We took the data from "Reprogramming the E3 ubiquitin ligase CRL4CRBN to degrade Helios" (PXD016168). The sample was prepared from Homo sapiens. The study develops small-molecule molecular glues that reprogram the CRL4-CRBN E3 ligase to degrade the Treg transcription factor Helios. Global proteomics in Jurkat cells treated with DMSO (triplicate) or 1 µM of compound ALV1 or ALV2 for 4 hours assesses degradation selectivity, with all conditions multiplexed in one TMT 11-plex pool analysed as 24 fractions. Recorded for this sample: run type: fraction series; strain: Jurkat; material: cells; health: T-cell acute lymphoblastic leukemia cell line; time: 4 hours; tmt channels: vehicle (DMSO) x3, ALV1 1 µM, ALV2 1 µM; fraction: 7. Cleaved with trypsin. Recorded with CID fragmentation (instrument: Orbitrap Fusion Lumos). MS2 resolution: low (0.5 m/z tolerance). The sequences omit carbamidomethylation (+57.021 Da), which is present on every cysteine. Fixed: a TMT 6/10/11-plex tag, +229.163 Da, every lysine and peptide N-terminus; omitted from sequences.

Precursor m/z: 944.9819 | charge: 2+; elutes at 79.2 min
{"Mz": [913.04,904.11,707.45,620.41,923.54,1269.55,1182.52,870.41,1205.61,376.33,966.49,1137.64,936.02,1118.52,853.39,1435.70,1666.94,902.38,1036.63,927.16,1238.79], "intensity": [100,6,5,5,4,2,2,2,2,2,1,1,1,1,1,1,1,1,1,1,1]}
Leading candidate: CM(ox)NTTLSESPFK
Est. probability: 90%
Modified residues: oxidation on M2 | Molecular formula: C75[13C]8H135N17[15N]2O26S2 | Calculated monoisotopic mass: 1887.9476 Da | Precursor mass error: +0.9 ppm | Share of listed intensity explained: 16% | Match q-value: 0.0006 | From protein: Inorganic pyrophosphatase (PPA1, Q15181) | Location: 242-253 | Species: Homo sapiens | Precursor neutral mass: 1887.949 Da | Residues the ladder does not order: C1-T5, S7-E8, P10-F11
Interpreted peaks: y1 (376.33); y3 (620.41); y4 (707.45); y6 (923.54); b5 (853.39); b6 (966.49); b8 (1182.52); b9 (1269.55)